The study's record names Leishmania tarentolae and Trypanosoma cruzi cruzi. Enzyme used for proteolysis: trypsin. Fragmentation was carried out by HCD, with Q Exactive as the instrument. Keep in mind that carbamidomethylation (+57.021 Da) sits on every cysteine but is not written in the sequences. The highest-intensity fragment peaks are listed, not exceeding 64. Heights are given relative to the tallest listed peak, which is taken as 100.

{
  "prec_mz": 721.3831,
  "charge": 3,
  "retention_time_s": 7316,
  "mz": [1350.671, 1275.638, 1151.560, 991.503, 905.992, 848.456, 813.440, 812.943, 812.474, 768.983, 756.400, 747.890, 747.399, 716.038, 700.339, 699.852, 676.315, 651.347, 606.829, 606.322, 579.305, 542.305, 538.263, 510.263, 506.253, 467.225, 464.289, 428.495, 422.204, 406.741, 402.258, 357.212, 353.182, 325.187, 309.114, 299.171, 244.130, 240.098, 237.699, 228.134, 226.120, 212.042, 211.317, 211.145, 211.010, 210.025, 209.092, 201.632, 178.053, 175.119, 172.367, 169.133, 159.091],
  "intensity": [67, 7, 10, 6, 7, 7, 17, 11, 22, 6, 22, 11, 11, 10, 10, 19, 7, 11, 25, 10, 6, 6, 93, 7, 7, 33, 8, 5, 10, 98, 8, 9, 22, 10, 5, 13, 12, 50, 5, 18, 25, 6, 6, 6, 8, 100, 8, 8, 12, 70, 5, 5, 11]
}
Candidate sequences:
1) [Gln->pyro-Glu]-QQLNALLADERDPLAEARR (99%)
PTMs: cyclisation to pyroglutamate on the N-terminus; Molecular formula: C91H152N30O31; Precursor mass error: +1.6 ppm; Cleavages seen: 11 of 18; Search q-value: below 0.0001; Protein match: Ribosomal protein S8 (LtaPh_1808100, A0A640KDX6); Position in protein: 73-91; Measured neutral mass: 2161.127 Da; Stretches of unproven order: Q1-Q2, A8-D9, R11-D12, P13-E16, A17-R18
Peaks accounted for:
175.12,y1
201.63,y3++
211.15,internal-PL
228.13,internal-LN
240.10,b2
299.17,internal-LNA
325.19,a3
353.18,b3
402.26,y3
406.74,y7++
467.23,b4
538.26,b5
542.31,y9++
606.83,y10++
651.35,b6
699.85,y12++
747.40,b7-NH3
747.89,y13-NH3++
756.40,y13++
812.47,y7
812.94,y14++
813.44,y14++ iso1
848.46,y15++
1350.67,b12